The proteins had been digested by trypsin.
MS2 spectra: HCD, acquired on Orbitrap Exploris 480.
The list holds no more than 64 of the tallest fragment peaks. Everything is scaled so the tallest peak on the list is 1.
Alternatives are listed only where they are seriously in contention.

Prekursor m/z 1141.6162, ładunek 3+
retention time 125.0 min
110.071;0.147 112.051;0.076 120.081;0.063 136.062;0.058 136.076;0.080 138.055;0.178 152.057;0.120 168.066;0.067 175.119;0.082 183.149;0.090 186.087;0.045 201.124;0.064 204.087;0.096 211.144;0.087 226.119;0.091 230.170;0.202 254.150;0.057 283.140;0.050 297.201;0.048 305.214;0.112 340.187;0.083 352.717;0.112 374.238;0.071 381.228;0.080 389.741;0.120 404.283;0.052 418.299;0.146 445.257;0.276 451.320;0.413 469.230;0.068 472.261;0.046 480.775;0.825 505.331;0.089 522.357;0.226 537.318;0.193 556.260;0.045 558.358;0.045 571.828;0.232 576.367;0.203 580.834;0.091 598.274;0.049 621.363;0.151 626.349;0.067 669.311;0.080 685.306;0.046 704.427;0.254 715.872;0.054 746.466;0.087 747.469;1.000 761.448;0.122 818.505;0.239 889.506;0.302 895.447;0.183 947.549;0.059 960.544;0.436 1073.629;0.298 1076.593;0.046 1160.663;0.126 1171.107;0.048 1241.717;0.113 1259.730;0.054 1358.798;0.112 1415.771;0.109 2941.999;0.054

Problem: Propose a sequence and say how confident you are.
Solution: (tmtpro)-LSAQGQAISVVGSLSSMSPLEEEAPQAK(tmtpro)
ID confidence: 0.99

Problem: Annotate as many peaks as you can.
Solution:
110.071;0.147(?) 112.051;0.076(?) 120.081;0.063(?) 136.062;0.058(?) 136.076;0.080(?) 138.055;0.178(?) 152.057;0.120(?) 168.066;0.067(?) 175.119;0.082(?) 183.149;0.090(PL-28 internal) 186.087;0.045(QG internal) 201.124;0.064(IS internal) 204.087;0.096(?) 211.144;0.087(PL internal) 226.119;0.091(PQ internal) 230.170;0.202(?) 254.150;0.057(?) 283.140;0.050(?) 297.201;0.048(?) 305.214;0.112(intact tag) 340.187;0.083(PLE internal) 352.717;0.112(?) 374.238;0.071(y4(2+)) 381.228;0.080(?) 389.741;0.120(?) 404.283;0.052(?) 418.299;0.146(b1) 445.257;0.276(?) 451.320;0.413(y1) 469.230;0.068(PLEE internal) 472.261;0.046(?) 480.775;0.825(?) 505.331;0.089(b2) 522.357;0.226(y2) 537.318;0.193(?) 556.260;0.045(?) 558.358;0.045(b3-18) 571.828;0.232(?) 576.367;0.203(b3) 580.834;0.091(?) 598.274;0.049(PLEEE internal) 621.363;0.151(?) 626.349;0.067(?) 669.311;0.080(PLEEEA internal) 685.306;0.046(?) 704.427;0.254(b4) 715.872;0.054(?) 746.466;0.087(?) 747.469;1.000(y4) 761.448;0.122(b5) 818.505;0.239(y5) 889.506;0.302(b6) 895.447;0.183(y14-18(2+)) 947.549;0.059(y6) 960.544;0.436(b7) 1073.629;0.298(b8) 1076.593;0.046(y7) 1160.663;0.126(b9) 1171.107;0.048(?) 1241.717;0.113(b10-18) 1259.730;0.054(b10) 1358.798;0.112(b11) 1415.771;0.109(y10) 2941.999;0.054(?)